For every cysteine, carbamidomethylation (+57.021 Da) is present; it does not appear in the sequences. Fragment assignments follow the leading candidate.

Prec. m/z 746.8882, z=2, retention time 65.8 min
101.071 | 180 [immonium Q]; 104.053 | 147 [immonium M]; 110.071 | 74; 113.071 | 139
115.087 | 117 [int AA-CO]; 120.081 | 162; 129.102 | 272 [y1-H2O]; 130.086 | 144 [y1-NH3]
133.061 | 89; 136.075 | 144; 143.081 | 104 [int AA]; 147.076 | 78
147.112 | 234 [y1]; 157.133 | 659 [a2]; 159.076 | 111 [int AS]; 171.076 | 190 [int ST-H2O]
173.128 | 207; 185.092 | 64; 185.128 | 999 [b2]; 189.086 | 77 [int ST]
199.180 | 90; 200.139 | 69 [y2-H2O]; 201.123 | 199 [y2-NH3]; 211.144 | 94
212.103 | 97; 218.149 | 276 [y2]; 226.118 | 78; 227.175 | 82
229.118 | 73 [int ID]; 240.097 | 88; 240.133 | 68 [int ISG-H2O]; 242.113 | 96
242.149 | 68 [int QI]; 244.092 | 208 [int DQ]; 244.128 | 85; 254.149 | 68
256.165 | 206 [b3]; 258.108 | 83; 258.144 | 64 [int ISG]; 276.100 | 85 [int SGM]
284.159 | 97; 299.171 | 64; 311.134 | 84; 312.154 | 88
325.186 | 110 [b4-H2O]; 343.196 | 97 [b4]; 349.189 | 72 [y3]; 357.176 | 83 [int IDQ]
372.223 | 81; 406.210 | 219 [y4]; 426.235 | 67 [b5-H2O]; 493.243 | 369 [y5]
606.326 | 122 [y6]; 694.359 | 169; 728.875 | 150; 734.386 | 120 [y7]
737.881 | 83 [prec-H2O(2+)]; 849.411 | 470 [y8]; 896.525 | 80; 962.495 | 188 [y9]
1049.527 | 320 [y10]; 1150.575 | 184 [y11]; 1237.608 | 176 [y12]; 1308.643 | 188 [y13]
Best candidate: IAASTSIDQISGMAK
How sure: secure, 99%
Molecular formula: C62H109N17O23S | Theoretical neutral mass: 1491.7603 Da | Bond coverage: 13 of 14 | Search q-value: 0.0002 | Protein match: Bm3342 (Bm3342, A0A1P6BXG4) | Taxon: Brugia malayi | Precursor neutral mass: 1491.762 Da | Order not fixed by the main ion series: I1-A2

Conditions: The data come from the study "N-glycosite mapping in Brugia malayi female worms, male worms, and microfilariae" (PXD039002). Sample source (organism): Brugia malayi. Recorded for this sample: material: microfilariae; time: microfilariae; treatment: PNGase F deglycosylation in 18O water; extract: total tryptic peptides (no enrichment). Proteins were digested with trypsin. Instrument = Q Exactive; fragmentation = HCD.